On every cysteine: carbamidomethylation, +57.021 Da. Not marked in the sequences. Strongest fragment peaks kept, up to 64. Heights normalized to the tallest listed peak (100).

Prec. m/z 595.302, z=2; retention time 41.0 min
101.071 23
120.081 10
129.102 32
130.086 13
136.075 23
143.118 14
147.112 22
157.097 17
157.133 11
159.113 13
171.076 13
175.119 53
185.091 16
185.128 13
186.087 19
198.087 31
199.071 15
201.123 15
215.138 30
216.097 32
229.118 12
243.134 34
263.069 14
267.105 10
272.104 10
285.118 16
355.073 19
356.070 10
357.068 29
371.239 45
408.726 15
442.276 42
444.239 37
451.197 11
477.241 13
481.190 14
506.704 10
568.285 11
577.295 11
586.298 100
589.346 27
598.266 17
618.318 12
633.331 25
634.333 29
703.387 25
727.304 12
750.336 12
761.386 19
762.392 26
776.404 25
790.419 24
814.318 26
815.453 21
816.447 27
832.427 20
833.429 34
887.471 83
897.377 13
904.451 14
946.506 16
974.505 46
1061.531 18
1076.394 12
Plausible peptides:
1) QSSPSNFAPVR (0.99)
Chemical formula: C51H80N16O17; Bond coverage: 9 of 10
Fragment assignments:
  101.071 a1
  120.081 imm F
  157.097 SP-CO internal
  175.119 y1
  185.091 SP internal
  198.087 b2-H2O
  199.071 b2-NH3
  216.097 b2
  285.118 b3-H2O
  371.239 y3
  442.276 y4
  444.239 y8++
  586.298 precursor-H2O++
  589.346 y5
  703.387 y6
  790.419 y7
  887.471 y8
  974.505 y9
  1061.531 y10
Probable co-eluting peptide: ELLAQGVSQSR/2 at m/z 594.32, with b2 243.134, y4 477.241, y6 633.331, y7 761.386, y8 832.427

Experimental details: The sample was taken from Marchantia polymorpha. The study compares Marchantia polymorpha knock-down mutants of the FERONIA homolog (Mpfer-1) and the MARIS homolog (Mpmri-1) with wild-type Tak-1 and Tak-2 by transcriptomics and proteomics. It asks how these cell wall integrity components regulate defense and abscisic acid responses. The sample: run type: fraction series; material: thallus with rhizoids; pooled conditions: Tak-1, Tak-2, Mpfer-1, Mpmri-1; extract: strong cation exchange fractionation; fraction: SCX fraction 5. The peptides result from digestion with trypsin. The peptide ions were fragmented by HCD; the mass spectrometer was Q Exactive Plus.